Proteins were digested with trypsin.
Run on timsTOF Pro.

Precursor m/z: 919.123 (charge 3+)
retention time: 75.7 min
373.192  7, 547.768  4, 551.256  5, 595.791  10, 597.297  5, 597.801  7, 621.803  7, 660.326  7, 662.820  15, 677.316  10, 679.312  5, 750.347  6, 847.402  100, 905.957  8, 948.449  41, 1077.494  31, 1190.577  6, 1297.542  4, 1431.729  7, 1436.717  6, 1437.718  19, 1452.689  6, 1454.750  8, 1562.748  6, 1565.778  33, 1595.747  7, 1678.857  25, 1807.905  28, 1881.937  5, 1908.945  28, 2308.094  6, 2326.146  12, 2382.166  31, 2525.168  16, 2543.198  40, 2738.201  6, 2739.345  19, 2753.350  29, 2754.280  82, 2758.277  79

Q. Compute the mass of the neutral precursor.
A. The expression (m/z − 1.00728) × 3 evaluates to 2754.347 Da.

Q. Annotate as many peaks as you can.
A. y(4) at 551.256 | y(5) at 679.312 | y(6) at 750.347 | y(7) at 847.402 | y(8) at 948.449 | y(9) at 1077.494 | y(10) at 1190.577 | y(10)++ at 595.791 | y(12) at 1431.729 | y(13) at 1562.748 | y(20) at 2326.146 | y(22) at 2543.198 | b(3) at 373.192 | b(10)++ at 547.768 | b(11)++ at 597.297 | b(12)++ at 662.820 | b(13) at 1437.718 | b(14) at 1565.778 | b(15) at 1678.857 | b(16) at 1807.905 | b(17) at 1908.945 | y(22)-H2O at 2525.168

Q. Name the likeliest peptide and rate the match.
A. IVC[Carbamidomethyl]GPTESHLVMLQLETPAQFNDR [near certain]